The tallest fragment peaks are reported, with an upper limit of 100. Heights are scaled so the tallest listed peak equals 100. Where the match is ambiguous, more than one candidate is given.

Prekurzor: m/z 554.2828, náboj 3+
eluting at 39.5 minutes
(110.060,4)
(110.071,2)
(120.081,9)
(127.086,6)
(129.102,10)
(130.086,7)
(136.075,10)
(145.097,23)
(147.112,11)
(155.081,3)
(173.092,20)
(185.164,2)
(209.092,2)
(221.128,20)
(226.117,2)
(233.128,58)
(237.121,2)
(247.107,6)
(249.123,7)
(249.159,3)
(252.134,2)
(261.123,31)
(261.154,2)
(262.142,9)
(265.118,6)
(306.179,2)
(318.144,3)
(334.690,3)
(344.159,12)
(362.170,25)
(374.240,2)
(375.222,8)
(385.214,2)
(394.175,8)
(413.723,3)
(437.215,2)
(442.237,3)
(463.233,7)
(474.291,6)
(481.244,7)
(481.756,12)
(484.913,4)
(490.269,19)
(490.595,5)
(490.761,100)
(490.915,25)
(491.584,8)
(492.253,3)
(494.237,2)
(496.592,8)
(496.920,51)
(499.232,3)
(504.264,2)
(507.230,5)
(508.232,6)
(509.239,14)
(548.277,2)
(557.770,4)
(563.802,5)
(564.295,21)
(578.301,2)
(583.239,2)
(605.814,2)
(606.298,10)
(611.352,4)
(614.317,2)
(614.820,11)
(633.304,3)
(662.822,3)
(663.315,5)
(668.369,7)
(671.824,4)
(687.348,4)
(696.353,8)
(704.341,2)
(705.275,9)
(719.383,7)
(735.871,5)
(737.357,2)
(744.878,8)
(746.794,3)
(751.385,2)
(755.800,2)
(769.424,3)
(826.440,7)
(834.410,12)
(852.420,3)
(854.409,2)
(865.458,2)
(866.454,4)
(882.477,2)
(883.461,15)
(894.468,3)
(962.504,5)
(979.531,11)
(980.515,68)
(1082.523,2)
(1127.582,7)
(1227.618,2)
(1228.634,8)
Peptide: ATPYTFPGGTGHVIN(deam)K (prob. 0.99)
PTMs: deamidation on N15
Chemical formula: C76H113N19O23
Theoretical neutral mass: 1659.8257 Da
Precursor error: +0.5 ppm
Intensity explained: 75%
Species: Homo sapiens
Observed mass: 1659.827 Da
Residues the ladder does not order: A1-T2
Assigned peaks: imm(H) 110.071; imm(F) 120.081; y1-H2O 129.102; y1-NH3 130.086; imm(Y) 136.075; a2 145.097; y1 147.112; b2-H2O 155.081; b2 173.092; internal-TF-CO 221.128; internal-PY-CO 233.128; internal-YT-CO 237.121; internal-YT-H2O 247.107; internal-TF 249.123; b3-H2O 252.134; internal-PY 261.123; y2 262.142; internal-YT 265.118; y5²⁺ 306.179; y6²⁺ 334.690; internal-TPY-H2O 344.159; internal-TPY 362.170; y3 375.222; y7²⁺ 385.214; y8²⁺ 413.723; y9²⁺ 442.237; y4 474.291; y10-H2O²⁺ 481.756; y10²⁺ 490.761; y14³⁺ 496.920; internal-PGGTGH 507.230; internal-PYTF 509.239; precursor-H2O³⁺ 548.277; y11²⁺ 564.295; y12-H2O²⁺ 605.814; y12-NH3²⁺ 606.298; y5 611.352; y12²⁺ 614.820; b6-H2O 663.315; y6 668.369; y13-H2O²⁺ 687.348; y13²⁺ 696.353; y14-H2O²⁺ 735.871; y14²⁺ 744.878; y7 769.424; y8 826.440; y9-H2O 865.458; y9 883.461; y10-H2O 962.504; y10 980.515; y11 1127.582; y12 1228.634

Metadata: The sample was obtained from Homo sapiens. The enzyme used for digestion was trypsin. Fragment ions were generated by HCD.